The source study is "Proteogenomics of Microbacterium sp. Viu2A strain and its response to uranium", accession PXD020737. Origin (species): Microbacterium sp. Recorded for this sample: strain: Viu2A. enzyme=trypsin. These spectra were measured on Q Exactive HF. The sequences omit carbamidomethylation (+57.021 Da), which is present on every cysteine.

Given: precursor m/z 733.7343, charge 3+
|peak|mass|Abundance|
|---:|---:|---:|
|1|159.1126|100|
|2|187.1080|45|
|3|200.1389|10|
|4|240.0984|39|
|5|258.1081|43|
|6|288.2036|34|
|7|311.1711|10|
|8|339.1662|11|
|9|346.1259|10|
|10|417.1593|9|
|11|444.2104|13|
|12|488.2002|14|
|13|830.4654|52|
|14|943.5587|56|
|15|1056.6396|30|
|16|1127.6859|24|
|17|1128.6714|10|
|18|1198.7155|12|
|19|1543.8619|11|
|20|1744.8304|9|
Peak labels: 288.2036 -> y2 | 830.4654 -> y7 | 943.5587 -> y8 | 1056.6396 -> y9 | 1127.6859 -> y10 | 1198.7155 -> y11 | 187.1080 -> b2 | 444.2104 -> b4 | 159.1126 -> a2 | 240.0984 -> int(EQ-H2O) | 258.1081 -> int(EQ) | 346.1259 -> int(SEE) | 417.1593 -> int(SEEA)
Candidate peptides:
1. SVEQVISEEAAIIGEKVELR [90%]
Mods: none
Formula: C95H163N25O34
Precursor mass error: +0.7 ppm
Bonds covered: 8 of 19
Source protein: Translation elongation factor Ts (tsf, A0ACD4B1G6)
Protein positions: 120-139